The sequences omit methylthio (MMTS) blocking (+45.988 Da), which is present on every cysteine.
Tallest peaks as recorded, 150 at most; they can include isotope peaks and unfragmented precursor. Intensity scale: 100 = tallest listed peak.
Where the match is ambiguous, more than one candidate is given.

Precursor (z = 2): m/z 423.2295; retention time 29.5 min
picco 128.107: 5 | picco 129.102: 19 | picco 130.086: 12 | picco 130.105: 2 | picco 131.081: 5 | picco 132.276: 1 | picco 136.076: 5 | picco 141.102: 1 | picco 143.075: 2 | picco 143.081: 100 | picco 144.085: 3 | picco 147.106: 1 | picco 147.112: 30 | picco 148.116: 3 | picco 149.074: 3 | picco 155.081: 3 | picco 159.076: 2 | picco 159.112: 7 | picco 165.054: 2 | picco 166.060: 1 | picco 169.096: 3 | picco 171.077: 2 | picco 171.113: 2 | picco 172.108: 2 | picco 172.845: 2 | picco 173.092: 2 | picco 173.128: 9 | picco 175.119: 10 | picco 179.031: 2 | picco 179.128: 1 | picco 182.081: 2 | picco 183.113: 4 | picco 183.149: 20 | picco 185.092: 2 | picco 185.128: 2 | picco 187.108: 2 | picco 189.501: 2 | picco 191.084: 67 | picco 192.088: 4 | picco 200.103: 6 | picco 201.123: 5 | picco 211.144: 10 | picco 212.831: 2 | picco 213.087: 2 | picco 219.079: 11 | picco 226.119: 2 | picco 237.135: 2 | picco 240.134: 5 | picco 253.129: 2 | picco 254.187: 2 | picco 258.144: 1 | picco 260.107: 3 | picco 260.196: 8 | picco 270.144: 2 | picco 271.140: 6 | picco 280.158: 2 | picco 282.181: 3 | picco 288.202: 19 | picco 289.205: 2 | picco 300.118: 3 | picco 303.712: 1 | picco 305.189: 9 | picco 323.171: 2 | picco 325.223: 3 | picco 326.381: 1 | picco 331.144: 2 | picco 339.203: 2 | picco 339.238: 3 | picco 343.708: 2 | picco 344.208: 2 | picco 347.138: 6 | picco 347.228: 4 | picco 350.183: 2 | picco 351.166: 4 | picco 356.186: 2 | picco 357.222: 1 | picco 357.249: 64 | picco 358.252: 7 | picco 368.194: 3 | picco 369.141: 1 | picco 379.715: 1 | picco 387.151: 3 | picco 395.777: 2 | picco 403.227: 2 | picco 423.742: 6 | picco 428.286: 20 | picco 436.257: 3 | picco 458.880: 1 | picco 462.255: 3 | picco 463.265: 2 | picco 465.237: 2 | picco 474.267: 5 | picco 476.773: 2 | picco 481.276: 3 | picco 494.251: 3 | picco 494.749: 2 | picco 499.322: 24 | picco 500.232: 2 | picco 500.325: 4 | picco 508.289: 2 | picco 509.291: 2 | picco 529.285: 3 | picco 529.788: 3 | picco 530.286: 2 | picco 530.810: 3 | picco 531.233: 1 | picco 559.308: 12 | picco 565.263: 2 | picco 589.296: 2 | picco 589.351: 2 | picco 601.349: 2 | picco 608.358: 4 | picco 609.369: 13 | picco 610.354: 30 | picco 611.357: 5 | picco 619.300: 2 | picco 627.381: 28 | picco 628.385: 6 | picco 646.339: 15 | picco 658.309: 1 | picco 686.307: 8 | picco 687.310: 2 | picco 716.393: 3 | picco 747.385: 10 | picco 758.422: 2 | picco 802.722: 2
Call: SMQAAPIK, probability 0.99
Modifications: none; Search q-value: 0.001; Precursor neutral mass: 844.444 Da
Interpreted peaks: 129.10 y1-H2O, 130.09 y1-NH3, 130.11 y1-H2O isotope, 147.11 y1, 148.12 y1 isotope, 191.08 a2, 192.09 a2 isotope, 219.08 b2, 240.13 int AAP, 260.20 y2, 271.14 int QAA, 282.18 int API, 331.14 int MQA, 339.24 y3-H2O, 347.14 b3, 357.25 y3, 358.25 y3 isotope, 368.19 int QAAP, 379.72 y7++, 428.29 y4, 499.32 y5, 500.33 y5 isotope, 610.35 y6-NH3, 611.36 y6-NH3 isotope, 627.38 y6, 628.39 y6 isotope, 758.42 y7

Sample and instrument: The biological material was derived from Marchantia polymorpha. The protein sample was treated with trypsin for digestion. How were the spectra acquired? On Orbitrap Exploris 480, using HCD.